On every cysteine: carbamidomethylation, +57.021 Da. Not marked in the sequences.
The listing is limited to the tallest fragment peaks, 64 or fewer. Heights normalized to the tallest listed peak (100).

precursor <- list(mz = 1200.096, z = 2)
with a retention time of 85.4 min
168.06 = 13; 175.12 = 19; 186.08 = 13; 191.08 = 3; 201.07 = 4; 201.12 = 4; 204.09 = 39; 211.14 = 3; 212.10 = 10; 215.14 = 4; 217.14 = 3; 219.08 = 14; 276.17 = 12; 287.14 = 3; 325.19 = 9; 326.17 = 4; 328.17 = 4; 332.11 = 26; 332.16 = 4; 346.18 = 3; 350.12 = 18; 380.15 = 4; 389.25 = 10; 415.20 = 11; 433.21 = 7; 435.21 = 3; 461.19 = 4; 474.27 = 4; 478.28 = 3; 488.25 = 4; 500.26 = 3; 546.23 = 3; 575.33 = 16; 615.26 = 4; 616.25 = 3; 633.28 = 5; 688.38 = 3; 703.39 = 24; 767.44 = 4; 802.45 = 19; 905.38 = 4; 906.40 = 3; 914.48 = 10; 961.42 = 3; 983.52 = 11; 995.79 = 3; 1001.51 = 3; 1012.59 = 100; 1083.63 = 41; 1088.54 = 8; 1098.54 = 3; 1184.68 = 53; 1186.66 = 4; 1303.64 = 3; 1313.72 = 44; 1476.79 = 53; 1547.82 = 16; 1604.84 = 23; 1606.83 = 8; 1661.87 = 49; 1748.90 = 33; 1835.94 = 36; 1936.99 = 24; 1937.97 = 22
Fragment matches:
175.12	y1
191.08	a2
201.07	b2-H2O
211.14	int. PI
215.14	int. LT
219.08	b2
276.17	y2
328.17	int. MLT-H2O
332.11	b3-H2O
346.18	int. MLT
350.12	b3
389.25	y3
433.21	int. SMLT
546.23	b5-H2O
575.33	y4
633.28	b6-H2O
703.39	y5
802.45	y6
905.38	b10-H2O
1012.59	y8
1083.63	y9
1184.68	y10
1313.72	y11
1476.79	y12
1547.82	y13
1604.84	y14
1661.87	y15
1748.90	y16
1835.94	y17
1936.99	y18
Hits: {"MSMLTSSGGAYETAPIVQWLTR": "99%"}
Formula: C105H167N27O33S2; Calculated monoisotopic mass: 2398.1661 Da; Observed mass: 2398.177 Da; Order not fixed by the main ion series: M1-S2, P15-I16

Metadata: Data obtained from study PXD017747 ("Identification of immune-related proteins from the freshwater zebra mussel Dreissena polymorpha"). Taxon: Dreissena polymorpha. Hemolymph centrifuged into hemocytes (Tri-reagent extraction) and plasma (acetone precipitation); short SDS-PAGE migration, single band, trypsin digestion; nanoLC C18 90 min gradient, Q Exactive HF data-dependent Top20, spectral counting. Enzyme: trypsin. Data were collected on Q Exactive HF.